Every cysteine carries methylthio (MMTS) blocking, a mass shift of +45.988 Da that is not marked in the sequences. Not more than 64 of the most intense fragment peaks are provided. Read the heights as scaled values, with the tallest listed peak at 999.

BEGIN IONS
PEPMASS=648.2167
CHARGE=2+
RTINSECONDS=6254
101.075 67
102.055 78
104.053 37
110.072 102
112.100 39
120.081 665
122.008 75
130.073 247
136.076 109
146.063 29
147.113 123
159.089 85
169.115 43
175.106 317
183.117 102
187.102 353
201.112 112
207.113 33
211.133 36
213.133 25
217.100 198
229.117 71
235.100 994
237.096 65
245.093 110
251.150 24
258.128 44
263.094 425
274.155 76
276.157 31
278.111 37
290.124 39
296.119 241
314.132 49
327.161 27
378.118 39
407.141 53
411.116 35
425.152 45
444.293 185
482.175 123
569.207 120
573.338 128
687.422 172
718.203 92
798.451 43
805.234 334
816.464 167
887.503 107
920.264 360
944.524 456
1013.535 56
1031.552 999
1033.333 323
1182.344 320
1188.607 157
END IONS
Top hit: ICLDSCSGECK (very strong, 99%)
Mods: only the fixed ones | Molecular formula: C47H82N12O18S6 | Precursor error: -0.4 ppm | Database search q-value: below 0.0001 | Protein match: VWFD domain-containing protein (LOC429249, A0A8V0X6K1) | Residues: 632-642 | Species: Gallus gallus
Interpreted peaks: 102.055: Imm-E, 147.113: y1, 378.118: int. CLD, 407.141: y3-18, 425.152: y3, 482.175: y4, 569.207: y5, 718.203: y6, 805.234: y7, 920.264: y8, 1182.344: y10

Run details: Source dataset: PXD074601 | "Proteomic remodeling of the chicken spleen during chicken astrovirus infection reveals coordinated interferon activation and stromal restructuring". The material is from Gallus gallus. The sample: strain: specific-pathogen-free White Leghorn; material: spleen; time: 4 days post-infection. Digestion: trypsin. The spectra were recorded on Q Exactive.